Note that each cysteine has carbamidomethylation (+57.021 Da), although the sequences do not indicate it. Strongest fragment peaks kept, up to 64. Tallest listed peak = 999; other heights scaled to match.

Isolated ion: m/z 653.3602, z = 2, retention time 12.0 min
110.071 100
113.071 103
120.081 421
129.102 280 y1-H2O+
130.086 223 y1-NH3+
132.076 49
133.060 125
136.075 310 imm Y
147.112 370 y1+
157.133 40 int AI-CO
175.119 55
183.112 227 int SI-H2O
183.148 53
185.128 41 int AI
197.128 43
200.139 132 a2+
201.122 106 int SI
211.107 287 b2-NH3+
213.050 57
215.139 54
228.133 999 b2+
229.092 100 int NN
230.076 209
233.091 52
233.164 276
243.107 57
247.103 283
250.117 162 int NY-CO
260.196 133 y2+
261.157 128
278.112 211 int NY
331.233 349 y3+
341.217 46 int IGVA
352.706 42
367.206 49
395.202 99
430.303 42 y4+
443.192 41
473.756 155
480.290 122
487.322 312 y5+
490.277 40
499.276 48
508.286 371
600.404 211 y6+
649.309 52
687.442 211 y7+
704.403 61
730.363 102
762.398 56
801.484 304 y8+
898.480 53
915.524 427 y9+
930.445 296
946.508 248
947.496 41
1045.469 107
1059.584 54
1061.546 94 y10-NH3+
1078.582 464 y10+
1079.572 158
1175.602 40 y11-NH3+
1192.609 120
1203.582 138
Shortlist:
* INYNNSIGVAIK [99%]
Formula: C58H96N16O18
Mass error: -2.3 ppm
Matched intensity: 58%
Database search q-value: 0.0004
Protein: Myosin ID heavy chain (myoD, P34109)
Location: 868-879
Species: Dictyostelium discoideum
Residues the ladder does not order: I1-N2

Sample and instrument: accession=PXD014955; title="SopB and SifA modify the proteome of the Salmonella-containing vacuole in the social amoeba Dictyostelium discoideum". The study's record names Dictyostelium discoideum and Salmonella enterica subsp. enterica serovar Typhimurium str. 14028S. Sample details: fraction: gel slice 3. The peptides come from proteins digested with trypsin. MS2 spectra: HCD, acquired on Q Exactive.